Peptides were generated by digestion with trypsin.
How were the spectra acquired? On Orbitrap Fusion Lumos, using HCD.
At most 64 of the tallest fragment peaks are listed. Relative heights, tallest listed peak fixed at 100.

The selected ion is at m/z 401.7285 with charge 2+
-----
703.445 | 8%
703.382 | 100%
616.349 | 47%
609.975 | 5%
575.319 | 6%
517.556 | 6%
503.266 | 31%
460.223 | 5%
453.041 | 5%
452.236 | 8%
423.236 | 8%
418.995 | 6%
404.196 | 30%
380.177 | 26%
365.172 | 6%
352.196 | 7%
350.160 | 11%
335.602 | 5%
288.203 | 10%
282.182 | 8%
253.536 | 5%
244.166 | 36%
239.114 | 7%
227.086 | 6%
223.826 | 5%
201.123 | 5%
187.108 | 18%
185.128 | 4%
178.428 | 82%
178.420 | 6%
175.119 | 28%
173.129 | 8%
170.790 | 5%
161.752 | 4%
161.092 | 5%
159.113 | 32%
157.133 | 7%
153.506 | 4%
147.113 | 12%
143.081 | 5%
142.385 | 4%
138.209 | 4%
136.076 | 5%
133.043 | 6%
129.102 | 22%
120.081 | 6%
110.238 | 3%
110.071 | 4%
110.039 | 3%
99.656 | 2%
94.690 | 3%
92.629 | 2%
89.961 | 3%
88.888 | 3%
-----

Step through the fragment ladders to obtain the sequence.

From precursor m/z 401.7285 and charge 2+, the neutral mass comes to 801.442 Da.

The y ions, taken from the C-terminus, build up from water plus a proton (19.018):
y1 147.113: +128.095 = K
y2 244.166: +97.053 = P
y3 404.196: +160.030 = C(+57.02)
y4 503.266: +99.070 = V
y5 616.349: +113.083 = L/I
y6 703.382: +87.033 = S
Last y ion to MH+: 99.07 = V

VSLVC[Carbamidomethyl]PK matches; calculated mass 801.442 Da. The steps do not tell L from I, so the letters chosen there are not shown by the ladders.

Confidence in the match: near certain
What each peak is: y1-H2O 129.102, immonium C(cam) 133.043, y1 147.113, a2 159.113, internal SL-CO 173.129, b2 187.108, internal SL 201.123, y2 244.166, b3-H2O 282.182, y6(2+) 352.196, y3 404.196, internal SLVC[Carbamidomethyl] 460.223, y4 503.266, y5 616.349, y6 703.382